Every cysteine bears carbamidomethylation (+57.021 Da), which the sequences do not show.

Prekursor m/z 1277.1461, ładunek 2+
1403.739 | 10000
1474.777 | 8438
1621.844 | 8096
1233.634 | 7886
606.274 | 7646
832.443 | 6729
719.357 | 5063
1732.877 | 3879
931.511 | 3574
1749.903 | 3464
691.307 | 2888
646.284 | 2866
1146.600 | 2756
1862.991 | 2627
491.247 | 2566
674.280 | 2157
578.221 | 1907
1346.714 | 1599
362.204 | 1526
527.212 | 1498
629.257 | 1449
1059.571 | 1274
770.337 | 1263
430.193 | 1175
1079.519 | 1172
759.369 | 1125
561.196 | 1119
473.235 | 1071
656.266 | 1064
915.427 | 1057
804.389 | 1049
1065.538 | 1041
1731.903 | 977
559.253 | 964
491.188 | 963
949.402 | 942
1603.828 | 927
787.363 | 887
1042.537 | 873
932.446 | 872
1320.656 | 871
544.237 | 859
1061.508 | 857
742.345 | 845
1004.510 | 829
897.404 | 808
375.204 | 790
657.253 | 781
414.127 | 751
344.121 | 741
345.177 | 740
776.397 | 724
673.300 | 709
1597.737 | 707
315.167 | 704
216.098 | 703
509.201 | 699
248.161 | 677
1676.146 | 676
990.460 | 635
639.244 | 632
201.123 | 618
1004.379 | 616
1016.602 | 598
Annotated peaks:
- b(2), 201.12
- int SQ, 216.10
- y(2), 248.16
- b(3), 315.17
- int NDN, 344.12
- y(3)-NH3, 345.18
- y(3), 362.20
- int NFL, 375.20
- b(4), 430.19
- y(4)-H2O, 473.24
- int NDNF, 491.19
- y(4), 491.25
- b(5)-NH3, 527.21
- b(5), 544.24
- y(5), 606.27
- b(6)-H2O, 673.30
- b(6)-NH3, 674.28
- b(6), 691.31
- y(6), 719.36
- a(7), 776.40
- b(7)-NH3, 787.36
- b(7), 804.39
- y(7), 832.44
- b(8)-NH3, 915.43
- y(8), 931.51
- b(8), 932.45
- y(9)-NH3, 1042.54
- y(9), 1059.57
- b(9)-H2O, 1061.51
- b(9), 1079.52
- y(10), 1146.60
- y(11), 1233.63
- b(12), 1320.66
- y(12), 1346.71
- y(13), 1403.74
- y(14), 1474.78
- y(15)-H2O, 1603.83
- y(15), 1621.84
- y(16)-H2O, 1731.90
- y(16)-NH3, 1732.88
- y(16), 1749.90
- y(17), 1862.99
Proposed sequence: LSNDNFLQFAGLSSQVLIDENTK (confidence 0.99)
PTMs: none
Elemental formula: C112H177N29O39
Calculated monoisotopic mass: 2552.2758 Da
Explained intensity: 82%
Bond coverage: 20 of 22
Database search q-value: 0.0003
Protein's organism: Saccharomyces cerevisiae
Order not fixed by the main ion series: L1-S2, T22-K23

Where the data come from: Species of origin: Saccharomyces cerevisiae. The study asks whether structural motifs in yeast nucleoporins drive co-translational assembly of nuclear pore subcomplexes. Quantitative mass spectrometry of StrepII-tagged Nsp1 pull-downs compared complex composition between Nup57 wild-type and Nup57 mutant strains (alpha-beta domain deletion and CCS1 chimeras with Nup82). Cleavage enzyme: trypsin. Acquisition was done on Orbitrap Fusion Lumos. Fragment m/z values are singly charged equivalents where a charge could be assigned, and as recorded otherwise.